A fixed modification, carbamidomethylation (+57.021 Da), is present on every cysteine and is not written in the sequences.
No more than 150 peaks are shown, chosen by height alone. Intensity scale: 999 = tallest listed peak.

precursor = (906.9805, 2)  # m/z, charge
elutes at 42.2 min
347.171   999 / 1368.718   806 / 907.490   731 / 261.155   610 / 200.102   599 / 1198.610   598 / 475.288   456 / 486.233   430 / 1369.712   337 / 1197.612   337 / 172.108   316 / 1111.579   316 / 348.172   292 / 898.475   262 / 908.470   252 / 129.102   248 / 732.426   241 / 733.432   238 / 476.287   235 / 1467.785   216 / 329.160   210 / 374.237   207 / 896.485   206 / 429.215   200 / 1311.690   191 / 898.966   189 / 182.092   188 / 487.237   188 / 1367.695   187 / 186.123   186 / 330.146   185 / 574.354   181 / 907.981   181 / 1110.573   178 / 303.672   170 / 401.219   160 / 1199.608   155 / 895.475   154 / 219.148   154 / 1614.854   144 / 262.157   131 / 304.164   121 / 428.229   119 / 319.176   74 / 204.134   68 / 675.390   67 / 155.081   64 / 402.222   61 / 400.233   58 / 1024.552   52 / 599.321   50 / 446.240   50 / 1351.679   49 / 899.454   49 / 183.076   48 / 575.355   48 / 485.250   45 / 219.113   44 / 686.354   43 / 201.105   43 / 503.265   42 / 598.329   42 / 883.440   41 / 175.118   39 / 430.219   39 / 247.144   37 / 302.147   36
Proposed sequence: M[Oxidation]IKNGTQHIASLRDGR
Certainty: strong, 90%
Other possibilities: n/a
Mods: oxidation on M1; Mass error: +2.2 ppm; Explained intensity: 24%; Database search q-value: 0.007; Precursor neutral mass: 1811.946 Da; Order taken from the database: M1-N4, G5-Q7, H8-A10, L12-R13, D14-G15
Peak labels:
mz,ion
175.118,y1
347.171,y3
1024.552,y9
503.265,b4
1110.573,b10
1197.612,b11
329.160,y3-H2O
330.146,y3-NH3
599.321,y5-NH3
686.354,y6-NH3
485.250,b4-H2O
486.233,b4-NH3
898.475,precursor-NH3^2
348.172,y3 iso1
487.237,b4-NH3 iso1

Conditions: The sample was taken from Burkholderia sp. H5.7(2011). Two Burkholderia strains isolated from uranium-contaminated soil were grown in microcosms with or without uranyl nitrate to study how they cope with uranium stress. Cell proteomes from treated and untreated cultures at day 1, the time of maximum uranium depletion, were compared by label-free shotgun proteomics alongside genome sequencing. The sample: strain: SRS-46; genome: SAMN08567954; material: cells; treatment: uranyl nitrate; dose: 1000 µM uranium; time: 1 day; medium: 4 M medium with 0.04% yeast extract. The proteins were cleaved with trypsin. These spectra were measured on Q Exactive.